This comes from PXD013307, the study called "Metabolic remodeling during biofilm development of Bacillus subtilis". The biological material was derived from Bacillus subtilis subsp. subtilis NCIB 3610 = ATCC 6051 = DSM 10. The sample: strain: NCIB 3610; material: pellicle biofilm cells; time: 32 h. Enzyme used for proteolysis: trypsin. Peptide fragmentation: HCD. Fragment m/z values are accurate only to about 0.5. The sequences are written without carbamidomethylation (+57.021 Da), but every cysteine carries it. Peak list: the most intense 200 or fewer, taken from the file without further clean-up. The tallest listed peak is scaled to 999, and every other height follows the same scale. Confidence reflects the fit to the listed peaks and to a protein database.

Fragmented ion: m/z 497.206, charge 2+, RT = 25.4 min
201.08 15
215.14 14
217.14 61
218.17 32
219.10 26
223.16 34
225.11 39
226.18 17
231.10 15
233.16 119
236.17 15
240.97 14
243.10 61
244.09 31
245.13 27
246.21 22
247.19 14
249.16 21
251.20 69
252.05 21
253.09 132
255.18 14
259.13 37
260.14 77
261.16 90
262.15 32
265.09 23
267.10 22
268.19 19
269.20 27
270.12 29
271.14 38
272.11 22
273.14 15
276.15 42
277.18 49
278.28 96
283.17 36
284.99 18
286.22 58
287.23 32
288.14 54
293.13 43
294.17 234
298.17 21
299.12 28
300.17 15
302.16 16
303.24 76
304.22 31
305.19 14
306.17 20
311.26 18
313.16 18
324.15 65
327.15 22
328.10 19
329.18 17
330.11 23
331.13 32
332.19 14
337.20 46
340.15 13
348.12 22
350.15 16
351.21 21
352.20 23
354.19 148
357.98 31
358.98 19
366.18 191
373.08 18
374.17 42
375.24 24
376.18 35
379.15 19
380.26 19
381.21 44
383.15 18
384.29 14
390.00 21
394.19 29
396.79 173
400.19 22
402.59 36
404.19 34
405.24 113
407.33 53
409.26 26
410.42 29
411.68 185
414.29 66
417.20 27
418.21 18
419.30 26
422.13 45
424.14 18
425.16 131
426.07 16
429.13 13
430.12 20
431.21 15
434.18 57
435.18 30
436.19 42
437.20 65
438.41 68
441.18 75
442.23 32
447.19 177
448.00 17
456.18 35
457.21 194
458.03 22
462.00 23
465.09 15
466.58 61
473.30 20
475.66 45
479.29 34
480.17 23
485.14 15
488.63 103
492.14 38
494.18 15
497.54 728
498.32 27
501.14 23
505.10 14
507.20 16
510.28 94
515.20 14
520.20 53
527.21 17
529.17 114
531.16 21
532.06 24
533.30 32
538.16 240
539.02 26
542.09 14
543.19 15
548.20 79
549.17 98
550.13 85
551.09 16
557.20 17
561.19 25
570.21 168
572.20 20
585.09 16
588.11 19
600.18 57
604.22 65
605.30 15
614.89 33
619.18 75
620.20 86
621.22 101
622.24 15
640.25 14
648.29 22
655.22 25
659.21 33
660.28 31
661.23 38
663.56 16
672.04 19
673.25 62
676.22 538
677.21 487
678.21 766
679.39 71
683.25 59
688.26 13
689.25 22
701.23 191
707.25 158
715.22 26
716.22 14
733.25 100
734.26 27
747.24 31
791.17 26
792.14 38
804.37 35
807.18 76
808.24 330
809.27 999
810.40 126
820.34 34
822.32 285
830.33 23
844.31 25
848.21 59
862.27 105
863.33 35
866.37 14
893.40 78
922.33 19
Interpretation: MEEYYMK - highly likely
PTMs: none
Chemical formula: C44H64N8O14S2
Intensity explained: 5%
From protein: Riboflavin biosynthesis protein RibD (ribD, P17618)
Protein positions: 1-7
Organism: Bacillus subtilis
Measured neutral mass: 992.397 Da
Order not fixed by the main ion series: E3-Y4, M6-K7
Identified fragments:
m/z 233.16: a2
m/z 243.10: b2-H2O
m/z 261.16: b2
m/z 278.28: y2
m/z 441.18: y3
m/z 733.25: y5
m/z 734.26: y5 M+1
m/z 862.27: y6
m/z 863.33: y6 M+1